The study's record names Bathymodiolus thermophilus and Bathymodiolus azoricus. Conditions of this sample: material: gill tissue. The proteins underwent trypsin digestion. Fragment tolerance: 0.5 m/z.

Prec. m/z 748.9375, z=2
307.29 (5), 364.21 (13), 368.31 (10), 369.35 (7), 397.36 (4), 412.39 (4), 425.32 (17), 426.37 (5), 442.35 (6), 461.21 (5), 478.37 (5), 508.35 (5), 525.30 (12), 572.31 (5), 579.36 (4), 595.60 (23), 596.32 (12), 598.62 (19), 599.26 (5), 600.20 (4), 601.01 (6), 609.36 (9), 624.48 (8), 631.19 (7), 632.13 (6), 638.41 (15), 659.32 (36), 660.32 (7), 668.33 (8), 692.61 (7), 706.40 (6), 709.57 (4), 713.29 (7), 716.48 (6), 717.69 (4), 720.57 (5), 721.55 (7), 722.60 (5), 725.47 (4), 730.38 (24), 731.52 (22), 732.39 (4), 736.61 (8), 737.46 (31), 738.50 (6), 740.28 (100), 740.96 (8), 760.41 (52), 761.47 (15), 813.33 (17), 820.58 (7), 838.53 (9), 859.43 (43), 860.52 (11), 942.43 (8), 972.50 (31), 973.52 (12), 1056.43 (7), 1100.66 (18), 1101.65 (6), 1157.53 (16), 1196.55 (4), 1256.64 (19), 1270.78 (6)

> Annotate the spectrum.
y6 659.32; y7 +T 760.41; y8 +V 859.43; y9 +L 972.50; y10 +Q 1100.66; y12 +GL 1270.78; b4 397.36; b5 +Q 525.30; b6 +L 638.41; b7 +V 737.46; b8 +T 838.53; y11-NH3 1196.55; b5-NH3 508.35; b7-NH3 720.57; b8-H2O 820.58; a7 709.57; prec-H2O++ 740.28; y6 M+1 660.32; b7 M+1 738.50; y7 M+1 761.47; y8 M+1 860.52; y9 M+1 973.52; y10 M+1 1101.65

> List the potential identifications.
LLGLQLVTPQTDAK, 99%

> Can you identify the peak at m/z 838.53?
The ion at m/z 838.53 is b8, corresponding to the first 8 residues (LLGLQLVT), charge 1+.

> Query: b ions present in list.
b4, b5, b6, b7 and b8.

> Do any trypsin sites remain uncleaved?
No.

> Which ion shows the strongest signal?
Peak m/z 740.28 -> prec-H2O++: the whole peptide after loss of water.